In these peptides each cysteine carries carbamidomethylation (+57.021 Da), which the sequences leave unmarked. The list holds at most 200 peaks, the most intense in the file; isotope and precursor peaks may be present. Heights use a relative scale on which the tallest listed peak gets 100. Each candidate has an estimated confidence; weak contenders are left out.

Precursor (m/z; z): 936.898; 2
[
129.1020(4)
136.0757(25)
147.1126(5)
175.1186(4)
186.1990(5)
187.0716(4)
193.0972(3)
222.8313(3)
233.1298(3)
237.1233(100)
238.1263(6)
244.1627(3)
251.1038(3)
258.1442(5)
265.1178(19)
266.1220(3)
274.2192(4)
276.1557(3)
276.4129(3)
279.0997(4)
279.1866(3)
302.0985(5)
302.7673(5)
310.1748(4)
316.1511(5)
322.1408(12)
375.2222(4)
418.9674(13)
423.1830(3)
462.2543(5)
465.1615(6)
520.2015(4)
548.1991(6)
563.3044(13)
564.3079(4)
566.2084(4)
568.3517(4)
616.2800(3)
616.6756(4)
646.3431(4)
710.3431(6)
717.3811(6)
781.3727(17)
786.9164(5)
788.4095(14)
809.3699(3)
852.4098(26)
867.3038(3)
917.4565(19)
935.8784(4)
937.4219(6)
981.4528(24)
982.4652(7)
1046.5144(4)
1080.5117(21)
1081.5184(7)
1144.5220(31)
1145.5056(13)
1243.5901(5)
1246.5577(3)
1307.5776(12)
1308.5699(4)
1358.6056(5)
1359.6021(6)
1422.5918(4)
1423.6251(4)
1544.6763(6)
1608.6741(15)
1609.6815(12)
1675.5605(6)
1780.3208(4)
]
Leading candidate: TYGEDYYEAAM(+15.99)TSVEK, near certain
Intensity explained: 79%
Bond coverage: 14 of 15
Protein's organism: Drosophila melanogaster
Neutral mass: 1871.781 Da
Order taken from the database: T1-Y2
Fragment annotation: 129.1020 is y1-H2O, 136.0757 is Imm-Y, 147.1126 is y1, 187.0716 is int. GE, 237.1233 is a2, 238.1263 is a2 isotope, 251.1038 is int. DY-CO, 258.1442 is y2-H2O, 265.1178 is b2, 266.1220 is b2 isotope, 276.1557 is y2, 279.0997 is int. DY, 302.0985 is int. GED, 316.1511 is int. SVE, 322.1408 is b3, 375.2222 is y3, 462.2543 is y4, 465.1615 is int. YGED, 548.1991 is b5-H2O, 563.3044 is y5, 564.3079 is y5 isotope, 566.2084 is b5, 646.3431 is y6-CH4SO, 710.3431 is y6, 717.3811 is y7-CH4SO, 781.3727 is y7, 788.4095 is y8-CH4SO, 852.4098 is y8, 917.4565 is y9-CH4SO, 981.4528 is y9, 1080.5117 is y10-CH4SO, 1081.5184 is y10-CH4SO isotope, 1144.5220 is y10, 1243.5901 is y11-CH4SO, 1307.5776 is y11, 1308.5699 is y11 isotope, 1358.6056 is y12-CH4SO, 1359.6021 is y12-CH4SO isotope, 1422.5918 is y12, 1544.6763 is y14-CH4SO, 1608.6741 is y14, 1609.6815 is y14 isotope

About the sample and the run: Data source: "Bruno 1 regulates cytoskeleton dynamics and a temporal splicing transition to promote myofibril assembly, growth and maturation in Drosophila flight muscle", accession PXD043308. Species: Drosophila melanogaster. Sample details: material: flight muscle. Peptides were generated by digestion with trypsin. Fragmentation by HCD; spectra measured on Q Exactive HF.